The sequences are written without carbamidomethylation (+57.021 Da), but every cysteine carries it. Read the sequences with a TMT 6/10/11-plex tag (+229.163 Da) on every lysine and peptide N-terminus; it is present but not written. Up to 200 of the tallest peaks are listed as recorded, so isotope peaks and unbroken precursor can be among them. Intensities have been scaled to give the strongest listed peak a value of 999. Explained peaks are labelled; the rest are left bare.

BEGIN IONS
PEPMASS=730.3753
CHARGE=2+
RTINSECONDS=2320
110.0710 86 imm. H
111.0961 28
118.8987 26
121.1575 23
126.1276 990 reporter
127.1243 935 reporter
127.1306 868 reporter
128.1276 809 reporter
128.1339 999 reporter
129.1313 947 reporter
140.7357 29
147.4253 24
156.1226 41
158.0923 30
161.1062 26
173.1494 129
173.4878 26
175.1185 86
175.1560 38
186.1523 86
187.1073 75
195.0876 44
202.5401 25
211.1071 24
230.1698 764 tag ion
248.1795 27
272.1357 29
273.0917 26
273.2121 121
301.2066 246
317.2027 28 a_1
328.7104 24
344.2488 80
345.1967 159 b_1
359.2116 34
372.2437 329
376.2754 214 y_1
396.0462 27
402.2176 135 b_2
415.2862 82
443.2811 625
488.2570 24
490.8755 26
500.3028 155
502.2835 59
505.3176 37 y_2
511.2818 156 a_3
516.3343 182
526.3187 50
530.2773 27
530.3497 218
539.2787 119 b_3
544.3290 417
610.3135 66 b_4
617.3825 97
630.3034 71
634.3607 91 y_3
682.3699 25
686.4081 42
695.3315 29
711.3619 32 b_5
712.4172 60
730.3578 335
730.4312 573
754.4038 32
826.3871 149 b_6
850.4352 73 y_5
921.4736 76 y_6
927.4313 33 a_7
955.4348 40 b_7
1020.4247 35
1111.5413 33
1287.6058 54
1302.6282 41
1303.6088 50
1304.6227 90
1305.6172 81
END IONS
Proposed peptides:
  DGHATDEEK - very strong, 99%
Modified residues: only the fixed ones
Chemical formula: C55[13C]8H100N14[15N]2O23
Bond coverage: 8 of 8
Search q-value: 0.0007
Precursor neutral mass: 1458.736 Da
Residues whose order the peaks leave open: none

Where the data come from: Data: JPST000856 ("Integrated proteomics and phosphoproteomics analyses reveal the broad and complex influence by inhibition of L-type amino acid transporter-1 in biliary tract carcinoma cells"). The sample under study is from Homo sapiens. The sample: strain: HuCCT1; material: biliary tract cancer cells; extract: whole proteome. Proteins were subjected to digestion with trypsin. The peptides were measured on Q Exactive.